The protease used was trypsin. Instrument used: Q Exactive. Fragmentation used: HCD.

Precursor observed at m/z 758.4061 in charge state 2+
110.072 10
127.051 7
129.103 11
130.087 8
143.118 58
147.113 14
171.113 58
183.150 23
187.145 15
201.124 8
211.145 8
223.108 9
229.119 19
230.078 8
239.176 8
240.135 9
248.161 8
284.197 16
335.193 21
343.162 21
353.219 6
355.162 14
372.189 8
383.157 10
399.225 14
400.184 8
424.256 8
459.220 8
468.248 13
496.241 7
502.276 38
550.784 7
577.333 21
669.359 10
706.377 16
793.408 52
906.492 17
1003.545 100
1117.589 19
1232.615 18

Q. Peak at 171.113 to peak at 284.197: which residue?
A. Peak-to-peak difference 113.084; matches leucine or isoleucine (L/I), residue mass 113.084.

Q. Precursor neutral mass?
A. A neutral mass of 1514.798 Da follows from (m/z − 1.00728) × 2.

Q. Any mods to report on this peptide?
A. Yes. Modification list: a diglycine remnant of ubiquitin on K10.

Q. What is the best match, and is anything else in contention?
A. GLLDNPISEK[GG]STK - secure

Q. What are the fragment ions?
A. 129.103 = y(1)-H2O | 130.087 = y(1)-NH3 | 143.118 = a(2) | 147.113 = y(1) | 171.113 = b(2) | 183.150 = PI-CO internal | 201.124 = IS internal | 211.145 = PI internal | 229.119 = LD internal | 230.078 = DN internal | 248.161 = y(2) | 284.197 = b(3) | 335.193 = y(3) | 343.162 = LDN internal | 372.189 = EK[GG] internal | 399.225 = b(4) | 459.220 = SEK[GG] internal | 496.241 = b(5)-NH3 | 502.276 = y(8)^2 | 550.784 = y(9)-NH3^2 | 577.333 = y(4) | 669.359 = PISEK[GG] internal | 706.377 = y(5) | 793.408 = y(6) | 906.492 = y(7) | 1003.545 = y(8) | 1117.589 = y(9) | 1232.615 = y(10)

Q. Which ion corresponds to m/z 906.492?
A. At m/z 906.492 the ion is y(7), which denotes the last 7 residues (ISEKSTK), charge 1+.

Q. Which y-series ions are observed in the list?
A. y1, y2, y3, y4, y5, y6, y7, y8, y9 and y10.